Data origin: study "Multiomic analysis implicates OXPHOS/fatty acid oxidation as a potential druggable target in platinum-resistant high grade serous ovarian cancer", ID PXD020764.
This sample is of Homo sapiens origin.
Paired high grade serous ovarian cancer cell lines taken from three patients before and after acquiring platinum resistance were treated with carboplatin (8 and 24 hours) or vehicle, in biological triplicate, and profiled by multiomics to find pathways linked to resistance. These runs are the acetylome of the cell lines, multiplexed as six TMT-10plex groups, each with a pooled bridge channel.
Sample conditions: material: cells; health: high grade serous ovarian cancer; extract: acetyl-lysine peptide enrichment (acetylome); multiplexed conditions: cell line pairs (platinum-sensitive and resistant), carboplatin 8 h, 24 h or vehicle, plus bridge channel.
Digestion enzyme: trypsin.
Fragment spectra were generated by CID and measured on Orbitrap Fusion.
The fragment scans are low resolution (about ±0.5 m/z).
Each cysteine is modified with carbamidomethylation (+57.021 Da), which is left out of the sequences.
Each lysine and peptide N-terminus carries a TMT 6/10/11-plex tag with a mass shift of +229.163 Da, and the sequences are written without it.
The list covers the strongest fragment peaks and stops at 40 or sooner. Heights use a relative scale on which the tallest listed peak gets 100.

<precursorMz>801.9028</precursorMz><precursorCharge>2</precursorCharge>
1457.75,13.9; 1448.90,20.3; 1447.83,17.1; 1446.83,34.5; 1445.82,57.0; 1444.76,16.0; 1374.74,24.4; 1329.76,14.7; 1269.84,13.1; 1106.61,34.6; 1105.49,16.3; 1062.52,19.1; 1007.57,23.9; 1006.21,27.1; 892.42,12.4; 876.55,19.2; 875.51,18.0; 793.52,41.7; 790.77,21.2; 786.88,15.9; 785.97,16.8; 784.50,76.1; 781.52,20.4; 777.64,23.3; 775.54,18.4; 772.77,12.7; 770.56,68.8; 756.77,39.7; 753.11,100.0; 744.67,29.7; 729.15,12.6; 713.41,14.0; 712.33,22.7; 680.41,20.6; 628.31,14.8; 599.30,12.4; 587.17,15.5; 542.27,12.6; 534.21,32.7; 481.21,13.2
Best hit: PSQGIYMVYCR
Assignment confidence: 0.75
Alternatives: another sequence or form (prob. 0.25)
Observed mass: 1601.791 Da
Marked peaks: y3-17 (481.21), b3 (542.27), b4 (599.30), b5 (712.33), b6 (875.51), b7 (1006.21), b8 (1105.49)